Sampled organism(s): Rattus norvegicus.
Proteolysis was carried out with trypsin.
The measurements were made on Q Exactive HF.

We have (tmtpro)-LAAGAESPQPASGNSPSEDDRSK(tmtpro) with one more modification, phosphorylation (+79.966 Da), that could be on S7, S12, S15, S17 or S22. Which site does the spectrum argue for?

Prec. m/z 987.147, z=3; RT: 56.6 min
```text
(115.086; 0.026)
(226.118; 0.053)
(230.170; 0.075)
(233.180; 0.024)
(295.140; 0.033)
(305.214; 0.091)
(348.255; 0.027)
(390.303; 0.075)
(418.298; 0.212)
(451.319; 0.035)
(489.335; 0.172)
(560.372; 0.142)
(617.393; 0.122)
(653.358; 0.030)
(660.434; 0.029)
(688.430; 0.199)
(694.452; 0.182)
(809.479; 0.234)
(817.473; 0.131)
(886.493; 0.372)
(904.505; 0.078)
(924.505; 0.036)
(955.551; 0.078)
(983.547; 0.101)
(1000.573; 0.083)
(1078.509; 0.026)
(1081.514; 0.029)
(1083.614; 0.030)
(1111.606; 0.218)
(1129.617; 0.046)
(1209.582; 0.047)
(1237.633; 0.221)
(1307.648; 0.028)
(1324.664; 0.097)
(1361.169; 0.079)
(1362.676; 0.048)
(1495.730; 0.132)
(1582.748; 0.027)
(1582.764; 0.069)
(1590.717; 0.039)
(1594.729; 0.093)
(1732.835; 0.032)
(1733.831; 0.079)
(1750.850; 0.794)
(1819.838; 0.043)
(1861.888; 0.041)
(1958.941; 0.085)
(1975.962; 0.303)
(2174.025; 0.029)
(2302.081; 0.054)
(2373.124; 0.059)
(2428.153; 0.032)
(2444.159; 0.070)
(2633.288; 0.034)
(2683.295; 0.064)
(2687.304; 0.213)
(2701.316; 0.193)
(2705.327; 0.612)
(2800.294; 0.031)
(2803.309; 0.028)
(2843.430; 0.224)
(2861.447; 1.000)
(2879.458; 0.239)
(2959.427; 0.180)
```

(tmtpro)-LAAGAES(ph)PQPASGNSPSEDDRSK(tmtpro), modified at S7. It is S7, and not S12, that fits y12 at 1582.764, y14 at 1750.850 and y16 at 1975.962. When tested against y11 at 1495.730, y14 at 1750.850 and y16 at 1975.962, the placement at S7 holds and the placement at S15 does not. y8 at 1237.633, y14 at 1750.850 and y16 at 1975.962: consistent with S7, not with S17.

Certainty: firm, 99%
Labelled peaks:
226.118	int PQ
305.214	intact tag
390.303	a1
418.298	b1
451.319	y1
489.335	b2
560.372	b3
617.393	b4
660.434	a5
688.430	b5
694.452	y3
809.479	y4
817.473	b6
886.493	b7-H3PO4
924.505	y5
983.547	b8-H3PO4
1081.514	b8
1111.606	b9-H3PO4
1209.582	b9
1237.633	y8
1307.648	y9-NH3
1324.664	y9
1495.730	y11
1582.764	y12
1732.835	y14-H2O
1733.831	y14-NH3
1750.850	y14
1819.838	b16
1861.888	y15-NH3
1958.941	y16-NH3
1975.962	y16
2174.025	y18-H3PO4
2302.081	y20-H3PO4
2373.124	y21-H3PO4
2444.159	y22-H3PO4
2959.427	precursor